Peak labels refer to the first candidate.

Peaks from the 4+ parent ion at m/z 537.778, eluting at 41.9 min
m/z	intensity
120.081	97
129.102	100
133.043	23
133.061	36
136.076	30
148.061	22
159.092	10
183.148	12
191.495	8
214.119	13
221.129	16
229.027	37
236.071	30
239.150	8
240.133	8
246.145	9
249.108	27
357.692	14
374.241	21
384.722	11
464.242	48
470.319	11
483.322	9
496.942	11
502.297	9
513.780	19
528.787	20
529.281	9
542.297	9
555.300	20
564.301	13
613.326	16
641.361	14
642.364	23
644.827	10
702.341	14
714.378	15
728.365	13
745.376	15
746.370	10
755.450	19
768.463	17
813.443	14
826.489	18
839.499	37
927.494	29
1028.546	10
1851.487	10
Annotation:
- F immonium, 120.081
- b2^2, 129.102
- y1, 133.061
- internal-VN, 214.119
- y2, 246.145
- b7^2, 357.692
- y3, 374.241
- b9^2, 464.242
- y4, 502.297
- b10^2, 513.780
- b11-H2O^2, 555.300
- b11^2, 564.301
- y5-NH3, 613.326
- b7, 714.378
- y6-NH3, 728.365
- y6, 745.376
- b8, 813.443
- b9, 927.494
Best hit: KKAAAEDVNVTFEDQQKIN
Probability correct: 0.99
Other candidates: none close
Modified residues: none; Molecular formula: C92H150N26O33; Monoisotopic mass: 2147.0859 Da; Matched intensity: 50%; Cleavages seen: 11 of 18; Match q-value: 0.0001; Source protein: Prefoldin subunit 4 (PFDN4, Q9NQP4); Residues: 6-24; Organism: Homo sapiens; Residues the ladder does not order: A3-D7, F12-E13, D14-Q15

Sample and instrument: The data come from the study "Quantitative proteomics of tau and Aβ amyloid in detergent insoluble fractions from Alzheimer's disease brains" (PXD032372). Sample organism: Homo sapiens. Recorded for this sample: material: frontal cortex; clinical group: Alzheimer's disease. The proteins had been digested by Lys-N. For these measurements the instrument was Orbitrap Eclipse and fragmentation was done by HCD.